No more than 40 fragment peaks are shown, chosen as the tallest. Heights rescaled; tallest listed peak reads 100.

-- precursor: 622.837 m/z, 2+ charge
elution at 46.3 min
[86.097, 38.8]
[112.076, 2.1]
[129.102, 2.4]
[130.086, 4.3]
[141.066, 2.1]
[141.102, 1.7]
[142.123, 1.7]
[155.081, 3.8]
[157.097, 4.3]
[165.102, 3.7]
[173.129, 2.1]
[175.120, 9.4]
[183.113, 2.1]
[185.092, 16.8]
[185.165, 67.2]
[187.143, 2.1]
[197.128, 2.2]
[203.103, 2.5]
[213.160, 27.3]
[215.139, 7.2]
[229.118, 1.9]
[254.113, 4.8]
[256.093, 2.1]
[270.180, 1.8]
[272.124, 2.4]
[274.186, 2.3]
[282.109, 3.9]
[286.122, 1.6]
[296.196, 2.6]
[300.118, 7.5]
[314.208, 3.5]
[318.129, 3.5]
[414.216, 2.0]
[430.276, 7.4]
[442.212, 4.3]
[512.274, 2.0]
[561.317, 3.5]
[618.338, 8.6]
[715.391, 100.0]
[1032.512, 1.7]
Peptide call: VLTTDPGMGVVR
Certainty: 99%
Mods: none
Elemental formula: C53H93N15O17S
Calculated monoisotopic mass: 1243.6595 Da
Matched intensity: 90%
Cleavages seen: 8 of 11
Source protein: Urocanate hydratase (hutU, A0A0B6ADB8)
Precursor neutral mass: 1243.659 Da
Interpreted peaks: imm L/I at 86.097 | GV-CO internal at 129.102 | PG internal at 155.081 | GV internal at 157.097 | y1 at 175.120 | TT-H2O internal at 185.092 | a2 at 185.165 | LT-CO internal at 187.143 | LT-H2O internal at 197.128 | TT internal at 203.103 | b2 at 213.160 | LT internal at 215.139 | y2 at 274.186 | PGM internal at 286.122 | b3-H2O at 296.196 | TTD-H2O internal at 300.118 | b3 at 314.208 | TTD internal at 318.129 | y4 at 430.276 | PGMGV internal at 442.212 | b5-H2O at 512.274 | y5 at 561.317 | y6 at 618.338 | y7 at 715.391 | y10 at 1032.512

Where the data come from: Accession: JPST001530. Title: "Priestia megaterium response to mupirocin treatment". The sample analysed here came from Priestia megaterium NBRC 15308 = ATCC 14581. Recorded for this sample: strain: NBRC 15308 (ATCC 14581). Protein digestion was performed with trypsin. The peptides were measured on Q Exactive.